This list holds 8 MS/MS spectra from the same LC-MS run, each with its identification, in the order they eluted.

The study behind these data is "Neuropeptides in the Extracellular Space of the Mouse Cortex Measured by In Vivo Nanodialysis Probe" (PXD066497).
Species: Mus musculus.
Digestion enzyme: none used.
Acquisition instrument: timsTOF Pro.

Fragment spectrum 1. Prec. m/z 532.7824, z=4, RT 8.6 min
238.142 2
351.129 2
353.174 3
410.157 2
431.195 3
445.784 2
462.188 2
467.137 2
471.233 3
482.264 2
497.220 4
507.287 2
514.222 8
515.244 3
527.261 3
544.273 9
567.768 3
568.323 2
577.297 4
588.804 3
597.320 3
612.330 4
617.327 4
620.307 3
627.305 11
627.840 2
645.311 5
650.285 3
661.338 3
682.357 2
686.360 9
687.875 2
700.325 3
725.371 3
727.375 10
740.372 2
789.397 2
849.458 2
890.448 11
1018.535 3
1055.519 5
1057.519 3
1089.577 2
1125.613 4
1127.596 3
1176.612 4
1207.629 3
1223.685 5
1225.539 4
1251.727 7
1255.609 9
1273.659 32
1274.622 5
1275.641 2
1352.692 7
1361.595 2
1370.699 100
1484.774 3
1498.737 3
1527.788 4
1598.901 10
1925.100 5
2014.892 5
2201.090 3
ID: ISSQQTIPPSAKYGGRHTVT
Probability: 90%
Theoretical neutral mass: 2127.1073 Da; Explained intensity: 52%; Order not shown by the fragments: I1-Q5, G14-T20
Assigned peaks:
| m/z | ion |
|---|---|
| 727.375 | y7 |
| 890.448 | y8 |
| 1018.535 | y9 |
| 1089.577 | y10 |
| 1176.612 | y11 |
| 588.804 | y11²⁺ |
| 1273.659 | y12 |
| 1370.699 | y13 |
| 544.273 | b5 |
| 645.311 | b6 |
| 1352.692 | y13-H2O |
| 627.305 | b6-H2O |
| 1498.737 | b15-NH3 |

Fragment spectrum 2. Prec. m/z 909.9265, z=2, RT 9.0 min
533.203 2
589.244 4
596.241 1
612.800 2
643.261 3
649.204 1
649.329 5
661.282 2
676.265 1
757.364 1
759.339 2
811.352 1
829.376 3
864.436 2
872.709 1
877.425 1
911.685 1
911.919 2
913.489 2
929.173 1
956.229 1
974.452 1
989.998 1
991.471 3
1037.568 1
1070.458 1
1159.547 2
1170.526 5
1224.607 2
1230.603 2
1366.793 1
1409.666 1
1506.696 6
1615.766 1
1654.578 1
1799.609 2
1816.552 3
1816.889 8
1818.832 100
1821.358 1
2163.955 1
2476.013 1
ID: PGASPPAAPGPKDSPGETDA
Probability: 90%
Theoretical neutral mass: 1817.8432 Da; Explained intensity: 68%; Order not shown by the fragments: P1-S4, P6-A8, P9-D13, P15-E17, T18-A20
Assigned peaks:
| m/z | ion |
|---|---|
| 589.244 | y6 |
| 676.265 | y7 |
| 1170.526 | y12 |
| 1409.666 | y15 |
| 1506.696 | y16 |
| 649.329 | b8 |
| 1230.603 | b14 |
| 757.364 | b17²⁺ |
| 1818.832 | prec |

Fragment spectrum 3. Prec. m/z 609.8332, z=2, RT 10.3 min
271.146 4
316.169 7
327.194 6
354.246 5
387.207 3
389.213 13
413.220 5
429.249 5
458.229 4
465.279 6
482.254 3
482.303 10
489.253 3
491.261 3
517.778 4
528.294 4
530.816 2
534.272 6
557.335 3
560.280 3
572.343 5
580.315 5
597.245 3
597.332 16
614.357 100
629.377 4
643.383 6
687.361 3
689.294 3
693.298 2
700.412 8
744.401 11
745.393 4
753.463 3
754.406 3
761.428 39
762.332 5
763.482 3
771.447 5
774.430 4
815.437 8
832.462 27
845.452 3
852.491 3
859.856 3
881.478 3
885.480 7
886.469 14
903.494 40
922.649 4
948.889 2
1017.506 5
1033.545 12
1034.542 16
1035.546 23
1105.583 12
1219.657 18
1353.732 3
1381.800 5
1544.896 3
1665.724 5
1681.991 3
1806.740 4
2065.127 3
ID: LAMAAFPKKQN
Probability: 99%
Theoretical neutral mass: 1217.6591 Da; Explained intensity: 58%; Order not shown by the fragments: P7-K8, K9-N11
Assigned peaks:
| m/z | ion |
|---|---|
| 389.213 | y3 |
| 614.357 | y5 |
| 761.428 | y6 |
| 832.462 | y7 |
| 903.494 | y8 |
| 1034.542 | y9 |
| 517.778 | y9²⁺ |
| 1105.583 | y10 |
| 316.169 | b3 |
| 387.207 | b4 |
| 597.332 | y5-NH3 |
| 744.401 | y6-NH3 |
| 815.437 | y7-NH3 |
| 886.469 | y8-NH3 |
| 1017.506 | y9-NH3 |
| 354.246 | internal PKK |

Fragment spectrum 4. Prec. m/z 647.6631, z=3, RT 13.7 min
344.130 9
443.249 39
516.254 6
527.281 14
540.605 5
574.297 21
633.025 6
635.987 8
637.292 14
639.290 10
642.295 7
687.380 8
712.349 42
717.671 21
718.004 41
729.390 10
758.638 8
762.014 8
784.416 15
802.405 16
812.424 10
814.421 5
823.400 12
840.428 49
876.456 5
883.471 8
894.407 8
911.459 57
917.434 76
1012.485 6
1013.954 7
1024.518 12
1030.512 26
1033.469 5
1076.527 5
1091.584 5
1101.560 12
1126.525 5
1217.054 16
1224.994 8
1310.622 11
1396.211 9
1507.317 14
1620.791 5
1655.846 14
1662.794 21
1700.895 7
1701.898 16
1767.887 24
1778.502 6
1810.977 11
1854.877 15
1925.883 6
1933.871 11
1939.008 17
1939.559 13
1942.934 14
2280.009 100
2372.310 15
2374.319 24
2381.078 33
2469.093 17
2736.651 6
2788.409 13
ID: QRLEQGQAIDDLMPAQK
Probability: 90%
Theoretical neutral mass: 1939.9786 Da; Explained intensity: 28%; Order not shown by the fragments: Q1-E4, Q5-Q7, M13-K17
Assigned peaks:
| m/z | ion |
|---|---|
| 574.297 | y5 |
| 687.380 | y6 |
| 802.405 | y7 |
| 917.434 | y8 |
| 1030.512 | y9 |
| 1101.560 | y10 |
| 527.281 | b4 |
| 840.428 | b7 |
| 911.459 | b8 |
| 823.400 | b7-NH3 |
| 883.471 | a8 |

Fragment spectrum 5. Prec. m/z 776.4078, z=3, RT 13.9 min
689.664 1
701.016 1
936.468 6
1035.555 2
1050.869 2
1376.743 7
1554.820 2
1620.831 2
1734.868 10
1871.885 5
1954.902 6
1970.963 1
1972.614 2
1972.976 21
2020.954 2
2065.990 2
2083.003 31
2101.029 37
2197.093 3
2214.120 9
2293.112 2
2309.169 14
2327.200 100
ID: LIQTHNEDVLEYKRRNGLE
Probability: 90%
Theoretical neutral mass: 2326.2030 Da; Explained intensity: 85%; Order not shown by the fragments: E7-D8, V9-E11, Y12-E19
Assigned peaks:
| m/z | ion |
|---|---|
| 1035.555 | y8 |
| 1376.743 | y11 |
| 1620.831 | y13 |
| 1734.868 | y14 |
| 936.468 | y15²⁺ |
| 1972.976 | y16 |
| 2101.029 | y17 |
| 701.016 | y17³⁺ |
| 2214.120 | y18 |
| 2083.003 | y17-H2O |
| 2197.093 | y18-NH3 |
| 2327.200 | prec |

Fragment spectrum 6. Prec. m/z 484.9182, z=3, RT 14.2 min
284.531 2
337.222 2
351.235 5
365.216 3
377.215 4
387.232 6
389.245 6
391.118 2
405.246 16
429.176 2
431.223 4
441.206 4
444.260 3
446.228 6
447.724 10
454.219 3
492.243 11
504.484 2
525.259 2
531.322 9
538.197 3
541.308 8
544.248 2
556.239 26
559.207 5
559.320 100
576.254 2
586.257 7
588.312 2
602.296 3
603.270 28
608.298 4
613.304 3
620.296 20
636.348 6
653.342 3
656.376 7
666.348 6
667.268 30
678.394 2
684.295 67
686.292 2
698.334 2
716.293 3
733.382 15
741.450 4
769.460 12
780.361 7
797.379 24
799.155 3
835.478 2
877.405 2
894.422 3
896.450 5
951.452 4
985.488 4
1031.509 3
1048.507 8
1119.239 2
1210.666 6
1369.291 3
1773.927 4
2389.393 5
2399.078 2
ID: KYLPGPLQDM[Oxidation]FK
Probability: 99%
Theoretical neutral mass: 1451.7483 Da; Explained intensity: 72%; Order not shown by the fragments: K1-L3, M10-K12
Assigned peaks:
| m/z | ion |
|---|---|
| 441.206 | y3 |
| 556.239 | y4 |
| 684.295 | y5 |
| 797.379 | y6 |
| 894.422 | y7 |
| 447.724 | y7²⁺ |
| 951.452 | y8 |
| 1048.507 | y9 |
| 405.246 | b3 |
| 559.320 | b5 |
| 656.376 | b6 |
| 769.460 | b7 |
| 377.215 | y3-CH4SO |
| 492.243 | y4-CH4SO |
| 620.296 | y5-CH4SO |
| 667.268 | y5-NH3 |
| 733.382 | y6-CH4SO |
| 780.361 | y6-NH3 |
| 877.405 | y7-NH3 |
| 387.232 | b3-H2O |
| 541.308 | b5-H2O |
| 531.322 | a5 |
| 365.216 | internal LPGP |
| 431.223 | internal YLPG |
| 608.298 | internal PGPLQD |

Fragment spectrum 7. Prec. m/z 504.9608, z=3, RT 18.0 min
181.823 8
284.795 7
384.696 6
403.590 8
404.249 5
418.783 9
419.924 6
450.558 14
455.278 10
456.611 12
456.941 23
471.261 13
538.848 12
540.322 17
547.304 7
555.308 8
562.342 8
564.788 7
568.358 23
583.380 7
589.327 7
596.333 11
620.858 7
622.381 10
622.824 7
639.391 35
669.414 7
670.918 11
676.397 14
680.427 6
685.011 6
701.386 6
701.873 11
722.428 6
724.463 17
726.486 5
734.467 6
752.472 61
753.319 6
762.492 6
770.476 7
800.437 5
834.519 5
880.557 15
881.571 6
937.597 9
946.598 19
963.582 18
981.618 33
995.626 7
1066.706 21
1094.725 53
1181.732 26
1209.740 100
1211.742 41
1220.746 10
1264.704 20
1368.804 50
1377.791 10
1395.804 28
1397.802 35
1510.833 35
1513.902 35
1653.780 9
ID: [Acetyl]-AGRKLALKTIDWV
Probability: 90%
Theoretical neutral mass: 1511.8824 Da; Explained intensity: 41%; Order not shown by the fragments: A1-K4
Assigned peaks:
| m/z | ion |
|---|---|
| 455.278 | b4 |
| 568.358 | b5 |
| 639.391 | b6 |
| 752.472 | b7 |
| 880.557 | b8 |
| 981.618 | b9 |
| 1094.725 | b10 |
| 1209.740 | b11 |
| 1395.804 | b12 |
| 734.467 | b7-H2O |
| 538.848 | b10-H2O²⁺ |
| 1377.791 | b12-H2O |
| 1066.706 | a10 |
| 1181.732 | a11 |

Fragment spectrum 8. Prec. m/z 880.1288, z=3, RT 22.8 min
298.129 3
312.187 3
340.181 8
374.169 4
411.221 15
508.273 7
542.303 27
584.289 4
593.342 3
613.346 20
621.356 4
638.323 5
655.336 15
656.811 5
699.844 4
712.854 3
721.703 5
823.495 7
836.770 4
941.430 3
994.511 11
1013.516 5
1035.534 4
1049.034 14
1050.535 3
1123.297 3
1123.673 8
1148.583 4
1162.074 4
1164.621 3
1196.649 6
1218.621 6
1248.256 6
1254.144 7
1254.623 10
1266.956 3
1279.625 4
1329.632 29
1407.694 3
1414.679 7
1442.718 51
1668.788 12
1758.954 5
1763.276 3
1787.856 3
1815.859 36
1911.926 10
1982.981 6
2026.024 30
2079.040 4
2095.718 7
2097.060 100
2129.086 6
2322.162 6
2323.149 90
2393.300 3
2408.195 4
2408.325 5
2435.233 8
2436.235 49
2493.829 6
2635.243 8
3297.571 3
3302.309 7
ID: YKVRYTNSSTEIPEFPIAPEIAL
Probability: 90%
Theoretical neutral mass: 2637.3690 Da; Explained intensity: 69%; Order not shown by the fragments: Y1-E11, P13-F15, P16-I17, P19-E20
Assigned peaks:
| m/z | ion |
|---|---|
| 613.346 | y6 |
| 823.495 | y8 |
| 1196.649 | y11 |
| 1329.632 | b11 |
| 1442.718 | b12 |
| 1815.859 | b15 |
| 2026.024 | b17 |
| 1013.516 | b17²⁺ |
| 2097.060 | b18 |
| 1049.034 | b18²⁺ |
| 2323.149 | b20 |
| 1162.074 | b20²⁺ |
| 2436.235 | b21 |
| 1218.621 | b21²⁺ |
| 1254.144 | b22²⁺ |
| 1911.926 | y18-NH3 |
| 994.511 | b8-H2O |
| 656.811 | b11-NH3²⁺ |
| 712.854 | b12-H2O²⁺ |
| 2079.040 | b18-H2O |
| 374.169 | internal PEF |
| 411.221 | internal IAPE |
| 508.273 | internal PIAPE |
| 621.356 | internal PIAPEI |